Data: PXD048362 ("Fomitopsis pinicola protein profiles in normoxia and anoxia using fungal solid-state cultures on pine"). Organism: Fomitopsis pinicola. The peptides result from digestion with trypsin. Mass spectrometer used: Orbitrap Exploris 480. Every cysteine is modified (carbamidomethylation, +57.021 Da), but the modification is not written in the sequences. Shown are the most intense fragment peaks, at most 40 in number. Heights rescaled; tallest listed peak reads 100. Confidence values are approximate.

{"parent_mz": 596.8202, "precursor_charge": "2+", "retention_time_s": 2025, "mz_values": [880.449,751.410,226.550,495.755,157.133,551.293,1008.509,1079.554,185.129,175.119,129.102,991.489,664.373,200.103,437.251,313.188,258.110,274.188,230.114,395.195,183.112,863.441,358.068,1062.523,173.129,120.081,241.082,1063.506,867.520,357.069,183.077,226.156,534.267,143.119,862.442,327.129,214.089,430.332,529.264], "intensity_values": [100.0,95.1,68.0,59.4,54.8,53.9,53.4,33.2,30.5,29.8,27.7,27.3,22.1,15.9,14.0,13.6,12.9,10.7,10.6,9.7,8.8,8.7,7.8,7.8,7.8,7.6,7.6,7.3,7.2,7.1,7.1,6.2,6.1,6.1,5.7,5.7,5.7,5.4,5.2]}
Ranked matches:
- LAQESINYVR (99%)
Molecular formula: C52H85N15O17
Mass error: +0.9 ppm
Share of listed intensity explained: 76%
Stretches of unproven order: none
Identified fragments:
880.449  y7
751.410  y6
495.755  y8-H2O^2
157.133  a2
551.293  y4
1008.509  y8
1079.554  y9
185.129  b2
175.119  y1
991.489  y8-NH3
664.373  y5
200.103  AQ internal
437.251  y3
313.188  b3
258.110  QE internal
274.188  y2
230.114  QE-CO internal
1062.523  y9-NH3
534.267  y4-NH3
862.442  y7-H2O
529.264  b5